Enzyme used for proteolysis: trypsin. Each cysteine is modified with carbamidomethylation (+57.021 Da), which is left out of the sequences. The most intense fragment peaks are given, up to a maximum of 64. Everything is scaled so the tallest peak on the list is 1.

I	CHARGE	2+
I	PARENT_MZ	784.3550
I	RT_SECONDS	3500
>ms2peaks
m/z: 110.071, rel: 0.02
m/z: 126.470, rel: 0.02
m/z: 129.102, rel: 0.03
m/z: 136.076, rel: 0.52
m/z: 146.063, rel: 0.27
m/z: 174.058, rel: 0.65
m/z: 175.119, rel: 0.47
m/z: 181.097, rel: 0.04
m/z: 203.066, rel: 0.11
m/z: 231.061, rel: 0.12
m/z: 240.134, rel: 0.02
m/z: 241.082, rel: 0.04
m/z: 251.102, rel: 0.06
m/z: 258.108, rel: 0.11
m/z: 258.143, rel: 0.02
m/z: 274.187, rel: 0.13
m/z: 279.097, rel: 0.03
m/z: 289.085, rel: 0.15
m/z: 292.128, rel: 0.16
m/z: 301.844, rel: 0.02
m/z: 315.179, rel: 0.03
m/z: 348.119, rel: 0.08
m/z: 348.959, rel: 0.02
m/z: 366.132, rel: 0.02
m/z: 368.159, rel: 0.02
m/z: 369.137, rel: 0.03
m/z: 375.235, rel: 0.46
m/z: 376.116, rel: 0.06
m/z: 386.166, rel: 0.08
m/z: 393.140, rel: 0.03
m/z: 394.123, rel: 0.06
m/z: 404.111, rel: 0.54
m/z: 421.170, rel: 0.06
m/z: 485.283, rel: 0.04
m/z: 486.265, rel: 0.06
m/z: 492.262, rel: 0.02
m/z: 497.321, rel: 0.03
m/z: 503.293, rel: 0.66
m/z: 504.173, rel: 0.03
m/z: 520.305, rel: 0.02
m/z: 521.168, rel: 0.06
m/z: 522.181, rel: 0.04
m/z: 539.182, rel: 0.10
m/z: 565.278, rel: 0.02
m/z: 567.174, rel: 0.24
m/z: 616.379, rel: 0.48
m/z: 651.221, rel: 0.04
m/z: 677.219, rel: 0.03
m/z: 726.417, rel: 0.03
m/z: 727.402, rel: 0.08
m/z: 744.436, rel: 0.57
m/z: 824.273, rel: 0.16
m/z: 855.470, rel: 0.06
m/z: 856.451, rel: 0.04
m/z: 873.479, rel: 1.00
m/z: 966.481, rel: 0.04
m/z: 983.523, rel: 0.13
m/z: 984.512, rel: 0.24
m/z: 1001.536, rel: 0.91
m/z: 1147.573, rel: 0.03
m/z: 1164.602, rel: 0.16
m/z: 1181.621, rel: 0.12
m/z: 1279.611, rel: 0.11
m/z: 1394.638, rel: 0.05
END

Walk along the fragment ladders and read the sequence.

Neutral precursor mass: 1566.695 Da, from m/z 784.3550 at charge 2+.

For the y series, read from the C-terminus and start from water plus a proton (19.018):
y1 175.119: +156.101 = R
y2 274.187: +99.068 = V
y3 375.235: +101.048 = T
y4 503.293: +128.058 = Q
y5 616.379: +113.086 = L/I
y6 744.436: +128.057 = Q
y7 873.479: +129.043 = E
y8 1001.536: +128.057 = Q
y9 1164.602: +163.066 = Y
Subtract the last y ion from the whole peptide (MH+): 403.10 = an unresolved gap

Take a proton (1.007) as the start and read the b series from the N-terminus:
b1 174.058: +173.051 = M with the terminal +42.01
b2 289.085: +115.027 = D
b3 404.111: +115.026 = D
b4 567.174: +163.063 = Y
b6 824.273: +257.099 = perhaps A + W, or C(+57.02) + P, or E + Q (order unknown)

The spectrum matches [+42.0106]-MDDYQEQIQTVR, whose calculated mass is 1566.698 Da. Note that the steps do not separate L from I.

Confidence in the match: confident
Fragment assignments: imm Y = 136.076; a_1 = 146.063; b_1 = 174.058; y_1 = 175.119; internal DD-CO = 203.066; internal DD = 231.061; internal DY-CO = 251.102; internal QE = 258.108; y_2 = 274.187; internal DY = 279.097; b_2 = 289.085; internal YQ = 292.128; internal QEQ-H2O = 368.159; y_3 = 375.235; a_3 = 376.116; internal QEQ = 386.166; internal DDY = 394.123; b_3 = 404.111; internal YQE = 421.170; y_4-H2O = 485.283; y_4-NH3 = 486.265; y_8-H2O 2+ = 492.262; y_4 = 503.293; internal DDYQ = 522.181; a_4 = 539.182; b_4 = 567.174; y_5 = 616.379; b_5-H2O = 677.219; y_6-NH3 = 727.402; y_6 = 744.436; b_6 = 824.273; y_7-H2O = 855.470; y_7-NH3 = 856.451; y_7 = 873.479; y_8-H2O = 983.523; y_8-NH3 = 984.512; y_8 = 1001.536; y_9-NH3 = 1147.573; y_9 = 1164.602